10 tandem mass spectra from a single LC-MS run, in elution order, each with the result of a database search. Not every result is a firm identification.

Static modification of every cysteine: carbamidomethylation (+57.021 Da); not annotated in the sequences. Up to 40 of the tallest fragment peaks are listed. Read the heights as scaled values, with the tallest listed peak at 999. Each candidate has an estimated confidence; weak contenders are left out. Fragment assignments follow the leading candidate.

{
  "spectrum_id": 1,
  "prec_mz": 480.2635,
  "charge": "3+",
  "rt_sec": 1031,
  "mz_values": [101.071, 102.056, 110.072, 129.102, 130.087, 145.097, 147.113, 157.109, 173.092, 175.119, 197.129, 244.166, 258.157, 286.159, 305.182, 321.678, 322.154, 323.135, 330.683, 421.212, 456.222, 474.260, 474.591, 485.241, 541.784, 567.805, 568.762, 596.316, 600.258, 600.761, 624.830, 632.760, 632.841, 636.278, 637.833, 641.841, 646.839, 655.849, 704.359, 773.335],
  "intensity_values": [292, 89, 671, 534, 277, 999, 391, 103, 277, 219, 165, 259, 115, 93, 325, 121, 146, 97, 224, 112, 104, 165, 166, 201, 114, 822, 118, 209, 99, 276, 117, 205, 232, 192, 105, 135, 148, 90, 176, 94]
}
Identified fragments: y1 +K (147.113), y3 +GT (305.182), y13²⁺ (641.841), b11²⁺ (567.805), b12²⁺ +G (596.316), b13²⁺ +T (646.839), y1-H2O (129.102), y1-NH3 (130.087), y13-H2O²⁺ (632.841), b13-H2O²⁺ (637.833), parent-H2O³⁺ (474.260), parent-NH3³⁺ (474.591)
Putative IDs:
1) RPGRPGPLSTDGTK (confidence 90%)
Modifications: none
Explained intensity: 38%
Taxon: Mus musculus

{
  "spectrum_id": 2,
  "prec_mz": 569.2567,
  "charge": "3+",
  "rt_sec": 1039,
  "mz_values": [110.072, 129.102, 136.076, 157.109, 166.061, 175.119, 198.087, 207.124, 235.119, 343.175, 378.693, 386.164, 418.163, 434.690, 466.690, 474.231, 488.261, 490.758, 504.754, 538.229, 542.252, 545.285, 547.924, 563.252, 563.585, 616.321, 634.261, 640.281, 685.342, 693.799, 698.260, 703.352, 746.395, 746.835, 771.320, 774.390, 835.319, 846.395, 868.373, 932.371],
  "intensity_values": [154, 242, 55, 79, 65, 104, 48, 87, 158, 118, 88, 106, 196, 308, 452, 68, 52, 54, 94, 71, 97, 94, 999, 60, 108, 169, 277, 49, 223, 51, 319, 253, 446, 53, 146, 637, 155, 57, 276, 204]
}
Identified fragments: y1 +R (175.119), y4 +EM[+15.9949]S (538.229), y5 +C (698.260), y6 +H (835.319), y6²⁺ (418.163), y7 +P (932.371), y7²⁺ (466.690), y13²⁺ (693.799), b4 (488.261), b5 +G (545.285), b6 +A (616.321), b7 +S (703.352), b8 +A (774.390), b10²⁺ +PH (504.754), y1-H2O (157.109), y4-CH4SO (474.231), y5-CH4SO (634.261), y6-CH4SO (771.320), y6-CH4SO²⁺ (386.164), y7-CH4SO (868.373), y7-CH4SO²⁺ (434.690), b7-H2O (685.342), b7-H2O²⁺ (343.175), b8-H2O²⁺ (378.693), b12-H2O²⁺ (640.281), a8 (746.395), parent-CH4SO³⁺ (547.924), parent-H2O³⁺ (563.252), parent-NH3³⁺ (563.585), int. PH-CO (207.124), int. PH (235.119), imm. H (110.072), imm. Y (136.076)
Putative IDs:
1) RYPAGASAPHCEM[+15.9949]SR (confidence 99%)
Modifications: oxidation on M13
Explained intensity: 92%
Taxon: Mus musculus

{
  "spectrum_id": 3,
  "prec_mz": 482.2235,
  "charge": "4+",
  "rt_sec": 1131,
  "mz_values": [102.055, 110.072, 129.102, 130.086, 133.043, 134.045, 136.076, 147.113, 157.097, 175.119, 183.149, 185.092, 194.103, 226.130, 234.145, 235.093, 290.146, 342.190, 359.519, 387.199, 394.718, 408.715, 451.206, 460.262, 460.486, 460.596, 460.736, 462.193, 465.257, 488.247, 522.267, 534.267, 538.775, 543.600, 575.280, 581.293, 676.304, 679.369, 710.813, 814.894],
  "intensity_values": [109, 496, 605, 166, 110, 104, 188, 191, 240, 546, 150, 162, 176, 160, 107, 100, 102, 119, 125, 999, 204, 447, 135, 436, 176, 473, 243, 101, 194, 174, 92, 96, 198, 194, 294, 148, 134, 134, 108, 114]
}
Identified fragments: y1 +R (175.119), y2 +D (290.146), y3 +P (387.199), y3²⁺ (194.103), y4 +T (488.247), y5 +S (575.280), b3 +RGQ (342.190), b6 +HSL (679.369), b7²⁺ +H (408.715), b8²⁺ +L (465.257), b9²⁺ +M[+15.9949] (538.775), b9³⁺ (359.519), b11²⁺ +CD (676.304), b11³⁺ (451.206), b12-H2O²⁺ (710.813), imm. H (110.072), imm. C(cam) (133.043)
Putative IDs:
1) RGQHSLHLM[+15.9949]CDSTPDR (confidence 99%)
Modifications: oxidation on M9
Explained intensity: 50%
Taxon: Mus musculus

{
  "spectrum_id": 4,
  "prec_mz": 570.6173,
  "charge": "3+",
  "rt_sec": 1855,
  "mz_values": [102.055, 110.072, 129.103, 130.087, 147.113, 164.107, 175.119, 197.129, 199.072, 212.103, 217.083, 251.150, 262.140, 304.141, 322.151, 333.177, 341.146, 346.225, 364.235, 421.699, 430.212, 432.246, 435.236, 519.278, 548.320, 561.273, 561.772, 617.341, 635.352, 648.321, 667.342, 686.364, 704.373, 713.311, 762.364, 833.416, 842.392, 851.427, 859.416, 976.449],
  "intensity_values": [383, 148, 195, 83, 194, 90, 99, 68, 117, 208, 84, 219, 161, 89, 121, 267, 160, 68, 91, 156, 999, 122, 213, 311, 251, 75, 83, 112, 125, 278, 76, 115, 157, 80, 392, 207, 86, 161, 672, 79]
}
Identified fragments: y1 +K (147.113), y2 +D (262.140), y3 +A (333.177), y4 +V (432.246), y5 +S (519.278), y6 +E (648.321), y7 +N (762.364), y8 +P (859.416), y8²⁺ (430.212), b3 +SPH (322.151), b4 +L (435.236), b5 +L (548.320), b6 +S (635.352), b8 +SE (851.427), y1-H2O (129.103), y1-NH3 (130.087), y8-NH3 (842.392), y8-NH3²⁺ (421.699), b3-H2O (304.141), b6-H2O (617.341), b7-H2O (704.373), b8-H2O (833.416), int. SE-H2O (199.072), int. PN (212.103), int. SE (217.083), int. HL (251.150), int. EPN (341.146), int. HLL (364.235), imm. E (102.055), imm. H (110.072)
Putative IDs:
1) SPHLLSSEPNESVADK (confidence 99%)
Modifications: none
Explained intensity: 89%
Taxon: Mus musculus

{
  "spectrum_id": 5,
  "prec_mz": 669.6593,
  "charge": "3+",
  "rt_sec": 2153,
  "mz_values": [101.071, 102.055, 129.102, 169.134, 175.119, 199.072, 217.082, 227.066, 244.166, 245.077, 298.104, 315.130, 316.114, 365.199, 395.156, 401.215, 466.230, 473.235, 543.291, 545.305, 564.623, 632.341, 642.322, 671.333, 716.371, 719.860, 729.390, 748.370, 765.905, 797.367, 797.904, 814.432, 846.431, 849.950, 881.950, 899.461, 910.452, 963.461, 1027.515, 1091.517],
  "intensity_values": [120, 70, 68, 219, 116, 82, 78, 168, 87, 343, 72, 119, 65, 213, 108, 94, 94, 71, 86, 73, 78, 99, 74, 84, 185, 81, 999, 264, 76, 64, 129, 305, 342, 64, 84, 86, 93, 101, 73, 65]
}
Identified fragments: y1 +R (175.119), y4 +EQI (545.305), y5 +S (632.341), y6 +P (729.390), y6²⁺ (365.199), y8 +SM[+15.9949] (963.461), y9 +Q (1091.517), y11²⁺ +HL (671.333), y12²⁺ +P (719.860), y13²⁺ +G (748.370), y14²⁺ +V (797.904), y15²⁺ +P (846.431), y15³⁺ (564.623), y16²⁺ +A (881.950), b2 +ED (245.077), b3 +A (316.114), y8-CH4SO (899.461), y9-CH4SO (1027.515), y13-CH4SO²⁺ (716.371), y14-CH4SO²⁺ (765.905), y15-CH4SO²⁺ (814.432), y16-CH4SO²⁺ (849.950), b2-H2O (227.066), b3-H2O (298.104), b4-H2O (395.156), a1 (102.055), a2 (217.082), imm. Q (101.071)
Putative IDs:
1) EDAPVGPHLQSM[+15.9949]PSEQIR (confidence 99%)
Modifications: oxidation on M12
Explained intensity: 80%
Taxon: Mus musculus

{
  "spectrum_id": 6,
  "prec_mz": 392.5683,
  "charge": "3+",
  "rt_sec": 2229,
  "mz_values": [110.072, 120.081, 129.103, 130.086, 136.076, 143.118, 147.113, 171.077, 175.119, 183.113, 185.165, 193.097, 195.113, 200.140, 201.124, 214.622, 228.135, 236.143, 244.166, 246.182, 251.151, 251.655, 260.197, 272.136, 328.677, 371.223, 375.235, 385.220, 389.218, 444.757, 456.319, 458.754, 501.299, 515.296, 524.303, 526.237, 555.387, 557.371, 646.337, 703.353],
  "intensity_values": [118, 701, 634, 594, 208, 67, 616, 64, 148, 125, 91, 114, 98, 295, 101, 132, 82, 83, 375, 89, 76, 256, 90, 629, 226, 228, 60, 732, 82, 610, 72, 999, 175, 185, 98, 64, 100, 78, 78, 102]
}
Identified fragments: y1 +K (147.113), y2 +L (260.197), b3²⁺ +RRD (214.622), b4²⁺ +D (272.136), b5²⁺ +L (328.677), b6²⁺ +L (385.220), b7²⁺ +F (458.754), b8²⁺ +L (515.296), y1-H2O (129.103), y1-NH3 (130.086), y8-H2O²⁺ (501.299), b4-NH3 (526.237), imm. F (120.081)
Putative IDs:
1) RRDDLLFLK (confidence 99%)
Modifications: none
Explained intensity: 60%
Taxon: Mus musculus

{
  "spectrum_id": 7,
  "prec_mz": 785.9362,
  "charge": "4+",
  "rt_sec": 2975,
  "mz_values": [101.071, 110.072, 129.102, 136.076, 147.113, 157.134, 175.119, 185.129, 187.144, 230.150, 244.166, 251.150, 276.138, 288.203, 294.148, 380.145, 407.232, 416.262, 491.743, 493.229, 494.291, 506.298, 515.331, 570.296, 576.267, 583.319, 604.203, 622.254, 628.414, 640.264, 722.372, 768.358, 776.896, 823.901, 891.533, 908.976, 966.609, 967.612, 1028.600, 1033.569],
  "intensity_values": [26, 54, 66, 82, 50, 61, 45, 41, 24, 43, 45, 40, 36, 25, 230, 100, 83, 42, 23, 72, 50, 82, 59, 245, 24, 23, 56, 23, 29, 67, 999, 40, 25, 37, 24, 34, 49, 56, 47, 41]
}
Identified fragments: y1 +K (147.113), y4 +AYL (494.291), y8 (891.533), b2 +AL (185.129), y1-H2O (129.102), a2 (157.134), imm. Q (101.071), imm. H (110.072), imm. Y (136.076)
Putative IDs:
1) ALEVIRPAHILQEKEEQHQLAVNAYLK (confidence 60%)
2) none of these (confidence 40%)

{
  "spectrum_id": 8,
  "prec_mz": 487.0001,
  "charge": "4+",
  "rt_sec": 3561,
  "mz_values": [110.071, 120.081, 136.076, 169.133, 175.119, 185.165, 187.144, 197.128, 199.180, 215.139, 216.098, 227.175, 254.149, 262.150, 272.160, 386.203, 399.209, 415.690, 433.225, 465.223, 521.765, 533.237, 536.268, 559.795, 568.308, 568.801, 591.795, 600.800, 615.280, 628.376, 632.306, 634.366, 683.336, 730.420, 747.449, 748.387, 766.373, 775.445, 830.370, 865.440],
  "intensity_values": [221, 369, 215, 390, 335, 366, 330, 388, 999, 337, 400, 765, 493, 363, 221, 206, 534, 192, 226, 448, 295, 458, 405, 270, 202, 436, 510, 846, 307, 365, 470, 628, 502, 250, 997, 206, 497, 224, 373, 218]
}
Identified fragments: y1 +R (175.119), y2 +S (262.150), y3 +H (399.209), y4 +H (536.268), y5 +F (683.336), y6 +M[+15.9949] (830.370), y6²⁺ (415.690), y7²⁺ +V (465.223), y8²⁺ +L (521.765), y10²⁺ +GT (600.800), y15²⁺ (865.440), y15⁴⁺ (433.225), b2 +TN (216.098), b4 +LG (386.203), b5 +M[+15.9949] (533.237), b6 +V (632.306), y6-CH4SO (766.373), y10-CH4SO²⁺ (568.801), y10-H2O²⁺ (591.795), b6-CH4SO (568.308), b6-NH3 (615.280), int. TL-CO (187.144), int. TL-H2O (197.128), int. TL (215.139), int. LGT-H2O (254.149), int. LGT (272.160), imm. H (110.071), imm. F (120.081)
Putative IDs:
1) TNLGM[+15.9949]VLGTLVM[+15.9949]FHHSR (confidence 99%)
Modifications: oxidation on M5 and oxidation on M12
Explained intensity: 65%
Taxon: Mus musculus

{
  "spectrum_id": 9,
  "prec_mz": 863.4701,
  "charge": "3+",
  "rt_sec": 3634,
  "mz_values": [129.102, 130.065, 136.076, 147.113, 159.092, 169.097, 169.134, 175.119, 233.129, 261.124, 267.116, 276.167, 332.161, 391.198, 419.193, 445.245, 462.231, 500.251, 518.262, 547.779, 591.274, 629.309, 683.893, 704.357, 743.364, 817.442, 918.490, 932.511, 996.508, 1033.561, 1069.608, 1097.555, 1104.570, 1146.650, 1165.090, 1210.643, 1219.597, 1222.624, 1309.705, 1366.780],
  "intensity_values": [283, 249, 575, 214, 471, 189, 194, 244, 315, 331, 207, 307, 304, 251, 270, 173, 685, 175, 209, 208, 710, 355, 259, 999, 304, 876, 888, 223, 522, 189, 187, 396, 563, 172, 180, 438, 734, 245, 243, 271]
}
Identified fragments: y1 +K (147.113), y9 (1069.608), y12 +PSI (1366.780), y12²⁺ (683.893), b13 (1222.624), y1-H2O (129.102)
Putative IDs:
1) AGPVLSVSHGM[+15.9949]GIPSIGIM[+15.9949]LHELIK (confidence 60%)
2) none of these (confidence 40%)
Probable co-eluting peptide: YPALTKPENQDIDWTLLEGETR, 3+, precursor 863.77. Ions: y1 (175.119), b2 (261.124), y2 (276.167), b3 (332.161), b4 (445.245), y4 (462.231), y5 (591.274), y6 (704.357), y7 (817.442), y8 (918.490), y9 (1104.570), y10 (1219.597)

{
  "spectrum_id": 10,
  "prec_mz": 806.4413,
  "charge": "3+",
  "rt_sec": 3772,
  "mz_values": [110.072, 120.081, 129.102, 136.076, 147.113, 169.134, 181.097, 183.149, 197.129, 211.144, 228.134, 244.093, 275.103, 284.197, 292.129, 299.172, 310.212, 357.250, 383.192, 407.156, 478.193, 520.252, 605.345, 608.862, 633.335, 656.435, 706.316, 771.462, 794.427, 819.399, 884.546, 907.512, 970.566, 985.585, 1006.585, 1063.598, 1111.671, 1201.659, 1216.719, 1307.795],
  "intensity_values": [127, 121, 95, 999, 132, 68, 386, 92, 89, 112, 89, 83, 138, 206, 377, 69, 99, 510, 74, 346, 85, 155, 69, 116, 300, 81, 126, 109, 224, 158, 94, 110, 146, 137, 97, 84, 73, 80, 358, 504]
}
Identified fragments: y1 +K (147.113), y3 +PL (357.250), y6 +LSV (656.435), y7 +D (771.462), y8 +I (884.546), y10 +VQ (1111.671), y12 +PV (1307.795), y18²⁺ (970.566), y20²⁺ +DA (1063.598), b2 +YQ (292.129), b3 +D (407.156), b4 +A (478.193), y1-H2O (129.102), b2-NH3 (275.103), int. PV-CO (169.134), int. IP-CO (183.149), int. PV (197.129), int. IP (211.144), int. VQ (228.134), int. QD (244.093), int. IPV (310.212), int. PGVE (383.192), int. PGVEH (520.252), int. PGVEHI (633.335), imm. H (110.072), imm. Y (136.076)
Putative IDs:
1) YQDAPGVEHIPVVQIDLSVPLK (confidence 90%)
Modifications: none
Explained intensity: 69%
Taxon: Mus musculus

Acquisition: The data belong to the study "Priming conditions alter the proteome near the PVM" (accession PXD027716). Origin (species): Mus musculus. The study maps proteins near the Toxoplasma gondii parasitophorous vacuole membrane in infected mouse bone marrow-derived dendritic cells primed in different ways (unprimed, Pam3CSK4, IFN gamma, IFN gamma plus Pam3CSK4). Vacuole membrane regions or GBP2-positive vacuole regions were photo-biotinylated by AutoSTOMP, enriched and identified by label-free proteomics. Only one run is deposited here. Sample conditions: strain: T. gondii ME49 expressing GFP and luciferase; material: bone marrow-derived dendritic cells; treatment: Toxoplasma gondii infection; time: 2 h post-infection. Digestion enzyme: trypsin. Acquisition: HCD on Q Exactive HF.